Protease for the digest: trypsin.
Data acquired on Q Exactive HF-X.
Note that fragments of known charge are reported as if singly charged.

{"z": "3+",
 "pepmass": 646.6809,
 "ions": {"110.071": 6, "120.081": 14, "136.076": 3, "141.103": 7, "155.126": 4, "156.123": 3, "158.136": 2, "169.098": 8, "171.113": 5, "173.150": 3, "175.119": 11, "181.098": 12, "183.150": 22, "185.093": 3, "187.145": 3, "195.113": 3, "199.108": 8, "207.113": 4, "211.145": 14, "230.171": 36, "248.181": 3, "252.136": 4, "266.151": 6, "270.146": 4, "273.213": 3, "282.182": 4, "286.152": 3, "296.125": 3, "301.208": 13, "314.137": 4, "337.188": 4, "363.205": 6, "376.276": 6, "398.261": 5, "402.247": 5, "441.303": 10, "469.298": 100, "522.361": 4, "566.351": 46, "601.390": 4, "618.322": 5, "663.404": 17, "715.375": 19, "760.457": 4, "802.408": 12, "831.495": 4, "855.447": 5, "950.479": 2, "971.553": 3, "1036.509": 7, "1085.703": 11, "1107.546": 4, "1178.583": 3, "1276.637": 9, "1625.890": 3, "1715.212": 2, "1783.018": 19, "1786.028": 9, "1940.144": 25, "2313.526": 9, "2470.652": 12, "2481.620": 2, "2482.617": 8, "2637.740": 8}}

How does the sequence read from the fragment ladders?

Precursor m/z = 646.6809, charge = 3+, neutral mass = 1937.021 Da.

y-ion ladder, read starting at the C-terminus, from H2O plus a proton (19.018):
y1 175.119: +156.101 = R
y3 402.247: +227.128 = possibly A + R, or L/I + N, or Q + V
y5 618.322: +216.075 = possibly D + T, or E + S
y6 715.375: +97.053 = P
y7 802.408: +87.033 = S
y9 1036.509: +234.101 = possibly A + Y, or F + S, or H + P
y10 1107.546: +71.037 = A
y11 1178.583: +71.037 = A
MH+ minus the last y ion: 759.45 = a stretch that the mass alone does not identify

b series, read from the N-terminus, starting from a proton (1.007):
b1 301.208: +300.201 = A with the terminal +229.16
b2 398.261: +97.053 = P
b3 469.298: +71.037 = A
b4 566.351: +97.053 = P
b5 663.404: +97.053 = P
b6 760.457: +97.053 = P
b7 831.495: +71.038 = A

That gives [+229.1629]-APAPPPAA<gap 234.101>SP<gap 216.075><gap 227.128>R; these steps do not settle the rest.

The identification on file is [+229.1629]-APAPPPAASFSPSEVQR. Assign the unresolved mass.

234.101 Da is SF, whose residues add up to 234.100.
216.075 Da is SE, whose residues add up to 216.075.
227.128 Da is VQ, whose residues add up to 227.127.
Total: 1937.021 Da calculated, 1937.021 Da from the precursor.

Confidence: very high
Annotated peaks:
* 120.081 = immonium F
* 141.103 = int PA-CO
* 169.098 = int PA
* 175.119 = y1
* 185.093 = int SP
* 195.113 = int PP
* 230.171 = whole tag
* 266.151 = y4²⁺
* 273.213 = a1
* 286.152 = y2-NH3
* 296.125 = int PSE-H2O
* 301.208 = b1
* 314.137 = int PSE
* 337.188 = int PPAA
* 363.205 = int PAPP
* 398.261 = b2
* 402.247 = y3
* 441.303 = a3
* 469.298 = b3
* 566.351 = b4
* 618.322 = y5
* 663.404 = b5
* 715.375 = y6
* 760.457 = b6
* 802.408 = y7
* 831.495 = b7
* 971.553 = b9-H2O
* 1036.509 = y9
* 1107.546 = y10
* 1178.583 = y11